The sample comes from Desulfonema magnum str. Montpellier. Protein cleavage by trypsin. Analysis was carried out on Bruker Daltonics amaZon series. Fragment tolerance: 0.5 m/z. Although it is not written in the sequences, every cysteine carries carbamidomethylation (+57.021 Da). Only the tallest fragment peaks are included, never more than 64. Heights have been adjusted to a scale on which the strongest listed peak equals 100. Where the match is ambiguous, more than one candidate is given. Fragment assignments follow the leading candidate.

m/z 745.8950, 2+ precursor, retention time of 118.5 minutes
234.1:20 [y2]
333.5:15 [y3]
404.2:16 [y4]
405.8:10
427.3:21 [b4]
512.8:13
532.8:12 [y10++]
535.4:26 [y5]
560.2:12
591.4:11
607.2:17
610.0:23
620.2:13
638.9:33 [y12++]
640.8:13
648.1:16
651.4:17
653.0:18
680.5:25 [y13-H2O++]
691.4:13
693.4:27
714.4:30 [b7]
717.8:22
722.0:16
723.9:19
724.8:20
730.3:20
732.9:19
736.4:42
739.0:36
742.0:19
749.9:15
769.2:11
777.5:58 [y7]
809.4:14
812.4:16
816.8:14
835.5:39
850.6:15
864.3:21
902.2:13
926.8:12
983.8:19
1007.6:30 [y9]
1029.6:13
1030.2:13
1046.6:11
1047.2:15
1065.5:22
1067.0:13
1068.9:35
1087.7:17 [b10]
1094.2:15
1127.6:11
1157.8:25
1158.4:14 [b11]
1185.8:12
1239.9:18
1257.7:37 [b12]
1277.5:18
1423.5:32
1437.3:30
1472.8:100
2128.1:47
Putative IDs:
- LTVLGDDELMAVSK: confident, 99%
Modified residues: none
Formula: C64H111N15O23S
Calculated mass: 1489.7698 Da
Precursor mass error: +3.8 ppm
Intensity explained: 26%
Cleavages seen: 8 of 13
Protein: Pyridoxal 5'-phosphate synthase subunit PdxS (pdxS, A0A975GRR1)
Protein positions: 173-186
Taxon: Desulfonema magnum
Measured neutral mass: 1489.775 Da
Order not shown by the fragments: L1-T2, V3-L4, E8-L9, S13-K14